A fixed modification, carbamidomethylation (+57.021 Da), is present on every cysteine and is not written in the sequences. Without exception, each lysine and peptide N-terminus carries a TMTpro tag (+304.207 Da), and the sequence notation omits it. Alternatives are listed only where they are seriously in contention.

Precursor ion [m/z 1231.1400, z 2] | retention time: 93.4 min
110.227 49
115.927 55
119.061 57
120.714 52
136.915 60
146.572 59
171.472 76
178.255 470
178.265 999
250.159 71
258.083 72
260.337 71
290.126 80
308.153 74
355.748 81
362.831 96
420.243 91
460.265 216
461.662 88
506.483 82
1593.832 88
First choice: DFWDNLEKETDWVR (low, 60%); else something unlisted (low, 40%)
Measured neutral mass: 2460.265 Da
Annotated peaks: 460.265: y3, 1593.832: y10, 420.243: b1

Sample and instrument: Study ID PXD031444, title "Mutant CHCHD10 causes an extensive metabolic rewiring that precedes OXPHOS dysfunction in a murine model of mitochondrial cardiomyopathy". Species sampled: Mus musculus. Sample details: material: heart. Proteolysis: trypsin. Instrument = Orbitrap Fusion Lumos; fragmentation = HCD.